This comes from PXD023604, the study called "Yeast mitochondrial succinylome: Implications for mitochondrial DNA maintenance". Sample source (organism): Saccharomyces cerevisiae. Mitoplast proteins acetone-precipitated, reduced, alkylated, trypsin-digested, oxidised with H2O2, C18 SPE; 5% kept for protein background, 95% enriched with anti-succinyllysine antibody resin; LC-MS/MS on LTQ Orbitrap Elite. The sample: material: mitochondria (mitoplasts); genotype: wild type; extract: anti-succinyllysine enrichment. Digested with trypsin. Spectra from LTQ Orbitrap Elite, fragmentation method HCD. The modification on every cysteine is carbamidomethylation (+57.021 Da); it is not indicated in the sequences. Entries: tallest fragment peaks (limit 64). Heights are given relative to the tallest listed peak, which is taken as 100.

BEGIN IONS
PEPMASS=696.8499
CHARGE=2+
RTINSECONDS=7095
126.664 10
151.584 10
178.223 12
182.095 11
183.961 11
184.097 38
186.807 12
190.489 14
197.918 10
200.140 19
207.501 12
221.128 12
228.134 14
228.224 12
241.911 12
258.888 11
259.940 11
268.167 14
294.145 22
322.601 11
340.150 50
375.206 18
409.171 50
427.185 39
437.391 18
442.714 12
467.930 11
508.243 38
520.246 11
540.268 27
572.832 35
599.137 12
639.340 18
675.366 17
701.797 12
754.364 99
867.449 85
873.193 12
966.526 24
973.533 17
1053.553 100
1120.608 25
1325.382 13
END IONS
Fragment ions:
540.268 → y4
867.449 → y7
966.526 → y8
1053.553 → y9
340.150 → b2
427.185 → b3
639.340 → b5
754.364 → b6
409.171 → b3-H2O
508.243 → b4-H2O
Possible peptides: {"[Gln->pyro-Glu]-QK[Succinyl]SVIDVYTEK": "99%"}
Formula: C62H97N13O23 | Error: +2.3 ppm | Explained intensity: 52% | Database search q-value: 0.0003 | From protein: 2-oxoglutarate dehydrogenase, mitochondrial (KGD1, P20967) | Location: 528-538 | Protein's organism: Saccharomyces cerevisiae | Order taken from the database: Q1-K2, Y8-K11